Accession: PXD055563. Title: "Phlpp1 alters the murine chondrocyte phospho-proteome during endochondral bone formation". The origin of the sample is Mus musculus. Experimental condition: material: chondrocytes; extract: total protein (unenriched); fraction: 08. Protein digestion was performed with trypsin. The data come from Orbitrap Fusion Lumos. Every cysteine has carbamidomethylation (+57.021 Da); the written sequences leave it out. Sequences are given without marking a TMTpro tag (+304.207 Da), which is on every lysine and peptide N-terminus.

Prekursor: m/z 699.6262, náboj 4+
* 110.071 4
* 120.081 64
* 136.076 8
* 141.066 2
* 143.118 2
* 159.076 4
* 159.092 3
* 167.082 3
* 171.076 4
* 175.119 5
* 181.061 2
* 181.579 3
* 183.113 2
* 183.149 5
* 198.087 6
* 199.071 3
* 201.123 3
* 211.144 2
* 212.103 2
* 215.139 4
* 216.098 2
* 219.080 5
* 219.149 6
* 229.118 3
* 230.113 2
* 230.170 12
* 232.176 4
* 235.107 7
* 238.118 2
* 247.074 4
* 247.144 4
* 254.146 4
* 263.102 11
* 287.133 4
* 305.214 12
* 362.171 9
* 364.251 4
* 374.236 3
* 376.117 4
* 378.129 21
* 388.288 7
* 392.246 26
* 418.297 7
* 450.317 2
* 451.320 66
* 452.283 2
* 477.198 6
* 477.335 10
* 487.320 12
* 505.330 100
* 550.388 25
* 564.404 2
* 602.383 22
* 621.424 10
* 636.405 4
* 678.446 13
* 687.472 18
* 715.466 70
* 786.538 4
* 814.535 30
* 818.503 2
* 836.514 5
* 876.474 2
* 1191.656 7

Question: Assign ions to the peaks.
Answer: 451.320 is y1 +K, 550.388 is y2 +V, 621.424 is y3 +A, 678.446 is y4 +G, 836.514 is y6 +GT, 392.246 is b1 +S, 505.330 is b2 +L, 602.383 is b3 +P, 715.466 is b4 +I, 814.535 is b5 +V, 1191.656 is b8 +FDD, 818.503 is y6-H2O, 487.320 is b2-H2O, 364.251 is a1, 477.335 is a2, 687.472 is a4, 786.538 is a5, 141.066 is internal GT-H2O, 159.076 is internal GT, 183.149 is internal LP-CO, 198.087 is internal GTG-H2O, 211.144 is internal LP, 212.103 is internal TGA-H2O, 216.098 is internal GTG, 219.080 is internal DM-CO, 219.149 is internal VF-CO, 230.113 is internal TGA, 235.107 is internal FD-CO, 247.074 is internal DM, 247.144 is internal VF, 263.102 is internal FD, 287.133 is internal GTGA, 362.171 is internal VFD, 376.117 is internal DME, 378.129 is internal FDD, 477.198 is internal VFDD, 120.081 is Imm-F, 305.214 is cleaved tag

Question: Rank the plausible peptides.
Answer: SLPIVFDDFVDMEFGTGAVK
Chance of being right: 0.99
Competing matches: none

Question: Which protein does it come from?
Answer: Valine--tRNA ligase (Vars1, Q9Z1Q9), residues 571 to 590.